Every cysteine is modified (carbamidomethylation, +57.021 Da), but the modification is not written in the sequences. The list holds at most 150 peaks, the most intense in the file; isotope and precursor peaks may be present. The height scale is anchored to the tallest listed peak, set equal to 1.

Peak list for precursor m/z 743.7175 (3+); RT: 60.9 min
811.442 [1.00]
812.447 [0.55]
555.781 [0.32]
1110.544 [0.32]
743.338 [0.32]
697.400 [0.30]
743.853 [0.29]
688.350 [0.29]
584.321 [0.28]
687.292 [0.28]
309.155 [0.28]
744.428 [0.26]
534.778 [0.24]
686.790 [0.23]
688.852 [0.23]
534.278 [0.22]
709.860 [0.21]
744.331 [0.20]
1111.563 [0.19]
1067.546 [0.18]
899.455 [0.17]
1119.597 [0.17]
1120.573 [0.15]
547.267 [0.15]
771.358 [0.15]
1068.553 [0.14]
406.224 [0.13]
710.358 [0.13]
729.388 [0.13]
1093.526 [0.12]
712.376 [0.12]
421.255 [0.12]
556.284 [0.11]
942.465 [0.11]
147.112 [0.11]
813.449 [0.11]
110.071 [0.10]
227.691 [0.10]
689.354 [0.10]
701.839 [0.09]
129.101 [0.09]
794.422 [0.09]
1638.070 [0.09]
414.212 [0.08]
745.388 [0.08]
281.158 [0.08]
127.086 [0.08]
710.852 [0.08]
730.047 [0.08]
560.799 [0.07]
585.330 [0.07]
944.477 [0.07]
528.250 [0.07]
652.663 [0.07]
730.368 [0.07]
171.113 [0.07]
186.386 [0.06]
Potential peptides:
* VAIHYINPPNPAK(carb)DNFTFK (0.90)
Precursor error: -3.2 ppm | Share of listed intensity explained: 51% | Cleavages seen: 9 of 18 | Protein match: mRNA export factor RAE1 (RAE1, P78406) | Position in protein: 240-258 | Organism: Homo sapiens | Observed mass: 2228.131 Da
Fragment ions:
110.07,imm(H)
129.10,y1-H2O+
147.11,y1+
171.11,b2+
309.16,internal NPP
406.22,b7++
414.21,internal IHY
421.26,b4+
547.27,y9-NH3++
555.78,y9++
556.28,y9++ M+1
584.32,b5+
697.40,b6+
709.86,y12++
710.36,y12++ M+1
771.36,y6+
794.42,b7-NH3+
811.44,b7+
812.45,b7+ M+1
813.45,b7+ M+2
942.47,y7+
1093.53,y9-NH3+
1110.54,y9+
1119.60,b10+

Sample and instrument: In terms of species, the sample is from Homo sapiens. Conditions of this sample: material: colon biopsy tissue; clinical group: severe ulcerative colitis; treatment: none (no infliximab history). Proteins were proteolysed with trypsin. Setup: Orbitrap Exploris 480, HCD.